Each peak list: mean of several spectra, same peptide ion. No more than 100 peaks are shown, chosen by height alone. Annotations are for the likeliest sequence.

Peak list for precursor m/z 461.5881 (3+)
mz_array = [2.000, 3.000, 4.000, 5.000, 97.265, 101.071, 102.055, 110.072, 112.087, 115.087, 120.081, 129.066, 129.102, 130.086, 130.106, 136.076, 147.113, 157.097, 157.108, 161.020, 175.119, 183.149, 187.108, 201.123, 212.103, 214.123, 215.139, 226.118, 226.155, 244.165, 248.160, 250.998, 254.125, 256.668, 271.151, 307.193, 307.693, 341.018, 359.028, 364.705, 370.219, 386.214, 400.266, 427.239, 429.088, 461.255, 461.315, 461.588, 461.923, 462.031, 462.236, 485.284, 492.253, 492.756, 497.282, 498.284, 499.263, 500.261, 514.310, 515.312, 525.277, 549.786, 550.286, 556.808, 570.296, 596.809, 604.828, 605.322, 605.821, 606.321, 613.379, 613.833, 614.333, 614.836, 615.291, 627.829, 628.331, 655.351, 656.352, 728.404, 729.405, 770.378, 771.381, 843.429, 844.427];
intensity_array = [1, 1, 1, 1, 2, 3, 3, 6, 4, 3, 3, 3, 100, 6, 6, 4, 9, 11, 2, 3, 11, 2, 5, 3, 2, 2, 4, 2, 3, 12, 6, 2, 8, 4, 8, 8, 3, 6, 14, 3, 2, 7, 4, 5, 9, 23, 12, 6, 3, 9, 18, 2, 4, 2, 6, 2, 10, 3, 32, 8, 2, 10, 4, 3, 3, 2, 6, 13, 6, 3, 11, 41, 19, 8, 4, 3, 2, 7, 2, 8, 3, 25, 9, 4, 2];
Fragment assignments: 147.113: y1 +K, 244.165: y2 +P, 400.266: y3 +R, 514.310: y4 +N, 613.379: y5 +V, 307.193: y5 2+, 728.404: y6 +D, 364.705: y6 2+, 843.429: y7 +D, 556.808: y9 2+ +RL, 613.833: y10 2+ +N, 157.097: b2 +GV, 427.239: b4 +NR, 214.123: b4 2+, 655.351: b6 +LD, 770.378: b7 +D, 492.253: b9 2+ +VN, 570.296: b10 2+ +R, 130.086: y1-NH3, 226.155: y2-H2O, 497.282: y4-NH3, 604.828: y10-H2O 2+, 605.322: y10-NH3 2+, 129.102: a2, 461.588: prec 3+, 271.151: internal-NR, 370.219: internal-VNR, 499.263: internal-NRLD, 112.087: Imm-R-NH3, 130.106: a2 iso1, 307.693: y5 2+ iso1, 461.923: prec 3+ iso1, 492.756: b9 2+ iso1, 498.284: y4-NH3 iso1, 500.261: internal-NRLD iso1, 515.312: y4 iso1, 605.821: y10-NH3 2+ iso1, 606.321: y10-NH3 2+ iso2, 614.333: y10 2+ iso1, 614.836: y10 2+ iso2, 656.352: b6 iso1, 729.405: y6 iso1, 771.381: b7 iso1, 844.427: y7 iso1
Call: GVNRLDDVNRPK
Estimated confidence: firm, 99%
Not ruled out: none
Bond coverage: 10 of 11; From protein: CDP-diacylglycerol--serine O-phosphatidyltransferase PssA (pssA, P23830); Location: 196-207; Taxon: Escherichia coli; Order taken from the database: G1-V2

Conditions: Sample species: Escherichia coli. Fragmentation method: HCD.